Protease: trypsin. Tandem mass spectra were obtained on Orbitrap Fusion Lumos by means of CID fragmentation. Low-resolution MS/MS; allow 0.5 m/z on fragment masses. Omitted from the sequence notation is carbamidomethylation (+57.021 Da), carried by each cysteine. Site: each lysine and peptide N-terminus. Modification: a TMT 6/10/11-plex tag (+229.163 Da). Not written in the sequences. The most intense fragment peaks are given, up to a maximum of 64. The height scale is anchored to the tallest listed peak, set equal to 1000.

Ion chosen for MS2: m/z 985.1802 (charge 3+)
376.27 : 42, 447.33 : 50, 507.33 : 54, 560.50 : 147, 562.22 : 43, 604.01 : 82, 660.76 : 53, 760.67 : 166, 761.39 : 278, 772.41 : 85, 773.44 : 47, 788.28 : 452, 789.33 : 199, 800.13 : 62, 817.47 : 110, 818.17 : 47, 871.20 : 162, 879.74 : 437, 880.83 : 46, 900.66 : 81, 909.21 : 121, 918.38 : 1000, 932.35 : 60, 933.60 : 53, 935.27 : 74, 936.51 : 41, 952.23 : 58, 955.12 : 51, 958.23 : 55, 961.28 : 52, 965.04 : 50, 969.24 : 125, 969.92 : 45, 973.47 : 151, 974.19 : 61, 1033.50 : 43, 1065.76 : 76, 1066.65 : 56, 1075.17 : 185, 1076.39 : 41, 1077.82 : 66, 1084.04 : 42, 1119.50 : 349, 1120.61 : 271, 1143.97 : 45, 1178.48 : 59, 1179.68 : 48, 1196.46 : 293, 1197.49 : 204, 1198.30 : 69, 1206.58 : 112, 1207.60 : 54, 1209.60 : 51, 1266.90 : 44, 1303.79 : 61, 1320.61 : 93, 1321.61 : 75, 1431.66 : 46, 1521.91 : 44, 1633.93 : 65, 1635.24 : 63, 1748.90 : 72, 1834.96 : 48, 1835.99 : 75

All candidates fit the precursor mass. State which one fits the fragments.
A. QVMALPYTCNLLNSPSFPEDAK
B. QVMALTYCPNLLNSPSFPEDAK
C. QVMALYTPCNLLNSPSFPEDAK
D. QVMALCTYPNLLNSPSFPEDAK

(D)
b and y ions matched in the spectrum: 16 for A, 17 for B, 15 for C and 19 for D.

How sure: confident
Ion assignments: y1 at 376.27; y2 at 447.33; y8++ at 560.50; y3 at 562.22; y9++ at 604.01; y10++ at 660.76; b11++ at 761.39; b5 at 772.41; b5 13C at 773.44; y5 at 788.28; y5 13C at 789.33; b12++ at 817.47; y14++ at 879.74; b14-H2O++ at 909.21; b14++ or y6-NH3 at 918.38; b6 at 932.35; b7 at 1033.50; y8 at 1119.50; y8 13C at 1120.61; b8-H2O at 1178.48; b8-H2O 13C at 1179.68; b8 or b19++ at 1196.46; y9 at 1206.58; y9 13C at 1207.60; y10 at 1320.61; y10 13C at 1321.61; b12 at 1633.93; b14 at 1834.96